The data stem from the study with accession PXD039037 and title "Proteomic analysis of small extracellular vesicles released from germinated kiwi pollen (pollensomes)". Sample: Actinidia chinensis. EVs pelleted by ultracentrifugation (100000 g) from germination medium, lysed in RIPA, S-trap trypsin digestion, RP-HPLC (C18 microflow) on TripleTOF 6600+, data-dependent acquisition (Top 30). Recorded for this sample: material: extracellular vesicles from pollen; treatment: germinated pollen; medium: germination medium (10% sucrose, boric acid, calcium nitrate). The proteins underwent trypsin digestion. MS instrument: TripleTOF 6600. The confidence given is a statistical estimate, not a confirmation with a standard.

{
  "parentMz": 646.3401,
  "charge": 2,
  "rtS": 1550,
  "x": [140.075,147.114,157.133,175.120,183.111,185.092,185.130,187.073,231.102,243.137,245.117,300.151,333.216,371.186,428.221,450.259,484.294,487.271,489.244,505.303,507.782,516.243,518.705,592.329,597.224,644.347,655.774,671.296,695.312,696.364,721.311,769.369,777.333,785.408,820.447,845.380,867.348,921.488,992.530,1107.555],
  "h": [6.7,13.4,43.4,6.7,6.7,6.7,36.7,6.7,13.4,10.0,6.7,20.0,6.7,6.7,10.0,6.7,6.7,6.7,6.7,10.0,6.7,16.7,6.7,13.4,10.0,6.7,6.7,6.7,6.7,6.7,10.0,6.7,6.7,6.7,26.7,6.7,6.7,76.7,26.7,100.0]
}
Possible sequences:
1) ALDATDLSATSVK (confidence 0.99)
Elemental formula: C54H94N14O22
Mass error: -0.8 ppm
Cleavages seen: 8 of 12
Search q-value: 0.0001
From protein: LisH domain and HEAT repeat-containing protein (CEY00_Acc05883, A0A2R6RKP0)
Position in protein: 1050-1062
Observed mass: 1290.666 Da
Order not shown by the fragments: A1-L2, D6-L7, A9-T10, S11-V12
Identified fragments: y1 147.11 | a2 157.13 | b2 185.13 | internal DA 187.07 | b3 300.15 | y3 333.22 | b4 371.19 | y5 505.30 | y6 592.33 | b8-H2O 769.37 | y8 820.45 | y9 921.49 | y10 992.53 | y11 1107.56